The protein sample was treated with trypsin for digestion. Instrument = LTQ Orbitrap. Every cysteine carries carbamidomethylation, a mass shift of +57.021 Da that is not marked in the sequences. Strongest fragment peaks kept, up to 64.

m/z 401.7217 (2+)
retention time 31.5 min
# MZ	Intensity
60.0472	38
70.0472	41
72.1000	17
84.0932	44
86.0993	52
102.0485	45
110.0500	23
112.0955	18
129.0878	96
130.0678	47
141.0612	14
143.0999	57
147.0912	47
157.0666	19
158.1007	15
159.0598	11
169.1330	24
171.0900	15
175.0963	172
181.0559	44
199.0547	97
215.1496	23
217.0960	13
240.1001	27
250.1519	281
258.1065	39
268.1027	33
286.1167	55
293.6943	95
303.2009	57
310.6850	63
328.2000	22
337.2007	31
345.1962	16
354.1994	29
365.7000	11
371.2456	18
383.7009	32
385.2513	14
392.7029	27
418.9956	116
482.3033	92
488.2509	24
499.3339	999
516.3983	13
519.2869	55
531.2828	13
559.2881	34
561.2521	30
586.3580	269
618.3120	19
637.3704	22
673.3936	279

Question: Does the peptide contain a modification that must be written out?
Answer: Modifications to report: none.

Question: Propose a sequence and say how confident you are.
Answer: ESSKVPR
Match probability: 85%
Other contenders: ESPSVKR (prob. 5%)
More than one peptide fits the precursor and some of the fragments.

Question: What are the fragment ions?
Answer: [(499.3339, "y4"), (673.3936, "y6"), (586.3580, "y5"), (482.3033, "y4-NH3"), (337.2007, "y6²⁺"), (328.2000, "y6-H2O²⁺"), (371.2456, "y3"), (531.2828, "b5")]

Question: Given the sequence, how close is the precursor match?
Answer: The calculated value is m/z 401.7245, and the resulting error is -7.0 ppm.